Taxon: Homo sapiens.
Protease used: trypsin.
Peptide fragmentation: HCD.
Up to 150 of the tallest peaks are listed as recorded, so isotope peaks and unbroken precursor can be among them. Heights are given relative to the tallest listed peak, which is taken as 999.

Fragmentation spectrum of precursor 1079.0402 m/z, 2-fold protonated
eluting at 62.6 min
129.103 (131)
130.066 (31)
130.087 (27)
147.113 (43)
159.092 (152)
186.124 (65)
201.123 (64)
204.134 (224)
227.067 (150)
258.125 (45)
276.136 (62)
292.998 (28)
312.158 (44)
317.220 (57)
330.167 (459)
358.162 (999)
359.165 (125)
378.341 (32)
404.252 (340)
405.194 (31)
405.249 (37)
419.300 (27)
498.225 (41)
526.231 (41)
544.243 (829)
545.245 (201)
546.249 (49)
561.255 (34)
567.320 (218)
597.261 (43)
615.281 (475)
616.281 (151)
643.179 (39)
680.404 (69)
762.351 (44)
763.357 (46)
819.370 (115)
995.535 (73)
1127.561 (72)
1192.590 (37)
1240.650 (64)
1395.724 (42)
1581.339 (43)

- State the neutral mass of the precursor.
  2156.066 Da, found by subtracting 1.00728 from the m/z and multiplying the difference by 2.

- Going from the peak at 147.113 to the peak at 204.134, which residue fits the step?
  The match is glycine (G): gap 57.021, residue mass 57.021.

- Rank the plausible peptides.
  [Acetyl]-SDIWAFGVLMWEIYSLGK 99%

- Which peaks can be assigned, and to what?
  y1-H2O = 129.103; y1-NH3 = 130.087; y1 = 147.113; imm W = 159.092; y2-H2O = 186.124; int(SL) = 201.123; y2 = 204.134; b2-H2O = 227.067; int(WA) = 258.125; int(AFG) = 276.136; y3 = 317.220; a3 = 330.167; b3 = 358.162; b3+i = 359.165; y4 = 404.252; int(WAF) = 405.194; b4-H2O = 526.231; b4 = 544.243; b4+i = 545.245; b4+2i = 546.249; y5 = 567.320; b5-H2O = 597.261; b5 = 615.281; b5+i = 616.281; y6 = 680.404; b6 = 762.351; b7 = 819.370; y8 = 995.535; y12 = 1395.724

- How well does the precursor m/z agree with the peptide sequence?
  The theoretical m/z is 1079.0399, which gives an error of +0.3 ppm.

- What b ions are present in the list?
  b3, b4, b5, b6 and b7.

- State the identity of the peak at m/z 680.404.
  m/z 680.404 corresponds to y6, i.e. the last 6 residues (IYSLGK), charge 1+.